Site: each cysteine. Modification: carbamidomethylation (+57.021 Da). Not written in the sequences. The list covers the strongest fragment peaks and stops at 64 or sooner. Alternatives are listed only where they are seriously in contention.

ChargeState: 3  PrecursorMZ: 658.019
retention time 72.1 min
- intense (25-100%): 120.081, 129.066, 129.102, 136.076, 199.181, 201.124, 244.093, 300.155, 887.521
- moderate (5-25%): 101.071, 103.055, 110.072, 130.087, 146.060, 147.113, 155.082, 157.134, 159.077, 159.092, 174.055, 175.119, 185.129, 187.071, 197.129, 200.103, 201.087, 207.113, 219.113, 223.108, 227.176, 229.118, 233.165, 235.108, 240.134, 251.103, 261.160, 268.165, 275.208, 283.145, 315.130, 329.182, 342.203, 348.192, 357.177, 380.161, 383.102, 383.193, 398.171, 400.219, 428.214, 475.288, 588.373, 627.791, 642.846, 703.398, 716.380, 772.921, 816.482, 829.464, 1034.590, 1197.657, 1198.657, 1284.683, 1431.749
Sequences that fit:
  AGADLIFSYFALDLAEKK	0.99
Modified residues: none
Elemental formula: C93H142N20O27
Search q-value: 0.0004
Protein's organism: Escherichia coli
Residues the ladder does not order: A1-G2, A15-E16
Peak assignments: 147.113 = y(1); 275.208 = y(2); 475.288 = y(4); 588.373 = y(5); 703.398 = y(6); 816.482 = y(7); 887.521 = y(8); 1034.590 = y(9); 1197.657 = y(10); 1284.683 = y(11); 642.846 = y(11)^2+; 1431.749 = y(12); 716.380 = y(12)^2+; 772.921 = y(13)^2+; 829.464 = y(14)^2+; 129.066 = b(2); 200.103 = b(3); 315.130 = b(4); 428.214 = b(5); 129.102 = y(1)-H2O; 130.087 = y(1)-NH3; 101.071 = a(2); 400.219 = a(5); 157.134 = int. AL-CO; 159.077 = int. AD-CO; 185.129 = int. AL; 187.071 = int. AD; 199.181 = int. LI-CO; 201.087 = int. AE; 201.124 = int. DL-CO; 207.113 = int. FS-CO; 219.113 = int. FA; 223.108 = int. SY-CO; 227.176 = int. LI; 229.118 = int. DL; 233.165 = int. IF-CO; 235.108 = int. FS; 244.093 = int. GAD; 251.103 = int. SY; 261.160 = int. IF; 300.155 = int. ADL; 329.182 = int. AEK; 342.203 = int. DLI; 348.192 = int. IFS; 357.177 = int. GADL; 380.161 = int. FSY-H2O; 398.171 = int. FSY; 120.081 = immonium F; 136.076 = immonium Y; 1198.657 = y(10) 13C

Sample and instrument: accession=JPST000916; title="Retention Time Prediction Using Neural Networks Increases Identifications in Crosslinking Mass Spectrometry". The sample material stems from Escherichia coli. The sample: strain: K-12 BW25113; material: cell lysate (soluble high molecular weight proteome); treatment: crosslinked with disuccinimidyl suberate; extract: SEC fractions pooled, SCX and hSAX fractionation; fraction: SCX 18, hSAX 10. Digestion protease: trypsin. Measured on Q Exactive.